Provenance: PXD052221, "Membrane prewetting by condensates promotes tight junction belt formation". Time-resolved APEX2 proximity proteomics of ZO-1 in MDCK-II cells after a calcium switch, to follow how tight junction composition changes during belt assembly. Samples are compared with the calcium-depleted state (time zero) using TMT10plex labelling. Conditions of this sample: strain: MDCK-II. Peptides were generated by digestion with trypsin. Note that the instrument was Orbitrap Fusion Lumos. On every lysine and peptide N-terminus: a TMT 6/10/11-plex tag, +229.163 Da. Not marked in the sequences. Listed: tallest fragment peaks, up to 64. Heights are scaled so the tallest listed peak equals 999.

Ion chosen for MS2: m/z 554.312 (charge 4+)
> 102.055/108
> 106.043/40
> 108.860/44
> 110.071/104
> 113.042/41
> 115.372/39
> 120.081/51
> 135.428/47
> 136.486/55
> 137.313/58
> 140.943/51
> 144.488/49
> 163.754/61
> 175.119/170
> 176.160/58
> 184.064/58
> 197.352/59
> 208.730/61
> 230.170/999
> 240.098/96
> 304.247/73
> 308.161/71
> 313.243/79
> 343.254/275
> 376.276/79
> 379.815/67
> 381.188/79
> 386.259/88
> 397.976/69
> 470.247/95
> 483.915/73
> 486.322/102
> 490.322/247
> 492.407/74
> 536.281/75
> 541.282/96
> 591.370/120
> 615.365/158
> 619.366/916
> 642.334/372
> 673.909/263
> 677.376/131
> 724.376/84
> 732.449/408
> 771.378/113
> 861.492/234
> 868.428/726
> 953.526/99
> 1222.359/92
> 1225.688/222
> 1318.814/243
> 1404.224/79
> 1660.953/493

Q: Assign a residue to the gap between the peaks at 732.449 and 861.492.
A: The gap is 129.043, which matches glutamate (E), residue mass 129.043.

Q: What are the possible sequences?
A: IFELEQKPETAAHSR
Probability: 99%

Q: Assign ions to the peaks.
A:
230.170 intact tag
619.366 b(3)
868.428 y(8)
732.449 b(4)
642.334 y(6)
343.254 b(1)
673.909 b(7)++
490.322 b(2)
861.492 b(5)
1225.688 y(9)
175.119 y(1)
615.365 int. EQK
677.376 y(10)++
591.370 a(3)
771.378 y(7)
102.055 E immonium
110.071 H immonium
486.322 int. QK
541.282 y(5)
470.247 y(4)
381.188 int. TAAH
120.081 F immonium

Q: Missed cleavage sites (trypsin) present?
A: None.